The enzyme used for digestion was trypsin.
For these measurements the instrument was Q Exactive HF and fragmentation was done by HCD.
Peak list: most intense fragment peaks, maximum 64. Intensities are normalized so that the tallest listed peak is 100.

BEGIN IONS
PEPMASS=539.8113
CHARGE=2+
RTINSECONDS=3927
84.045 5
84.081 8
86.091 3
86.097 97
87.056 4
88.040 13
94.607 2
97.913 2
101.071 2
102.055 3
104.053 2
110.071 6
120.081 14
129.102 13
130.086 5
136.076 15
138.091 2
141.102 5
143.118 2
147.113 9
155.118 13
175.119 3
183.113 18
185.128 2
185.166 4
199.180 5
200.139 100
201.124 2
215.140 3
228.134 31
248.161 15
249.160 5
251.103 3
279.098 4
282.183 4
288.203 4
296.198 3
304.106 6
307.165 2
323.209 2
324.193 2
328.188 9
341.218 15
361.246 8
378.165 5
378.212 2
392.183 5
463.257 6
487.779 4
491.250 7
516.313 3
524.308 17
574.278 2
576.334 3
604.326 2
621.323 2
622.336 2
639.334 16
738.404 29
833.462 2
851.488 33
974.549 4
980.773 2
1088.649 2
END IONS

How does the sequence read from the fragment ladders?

The precursor ion at m/z 539.8113 carries charge 2+, so its neutral mass is 1077.608 Da.

For the y series, read from the C-terminus and start from water plus a proton (19.018):
y1 147.113: +128.095 = K
y2 248.161: +101.048 = T
y3 361.246: +113.085 = L/I
y4 524.308: +163.062 = Y
y5 639.334: +115.026 = D
y6 738.404: +99.070 = V
y7 851.488: +113.084 = L/I
Final y -> MH+: 227.13 = a gap that could be A + R, or L/I + N, or Q + V

b fragments, read from the N-terminus, starting with one proton (1.007):
b2 228.134: +227.127 = a gap that could be A + R, or L/I + N, or Q + V
b3 341.218: +113.084 = L/I

From these steps alone: [gap 227.127]LVDYLTK. Each L may be isoleucine.

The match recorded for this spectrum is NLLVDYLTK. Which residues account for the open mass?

227.127: NL, 227.127 by calculation
Whole peptide: calculated 1077.607 Da, measured 1077.608.

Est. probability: 99%
Peak identities:
- K-NH3 immonium, 84.081
- L/I immonium, 86.097
- a1, 87.056
- D immonium, 88.040
- y1-H2O, 129.102
- y1-NH3, 130.086
- Y immonium, 136.076
- y1, 147.113
- a2, 200.139
- internal LT, 215.140
- b2, 228.134
- y2, 248.161
- internal DY-CO, 251.103
- internal DY, 279.098
- b3-H2O, 323.209
- b3-NH3, 324.193
- internal LVD, 328.188
- b3, 341.218
- y3, 361.246
- internal VDY, 378.165
- internal DYL, 392.183
- internal LVDY, 491.250
- y4, 524.308
- y5-H2O, 621.323
- y5, 639.334
- y6, 738.404
- y7, 851.488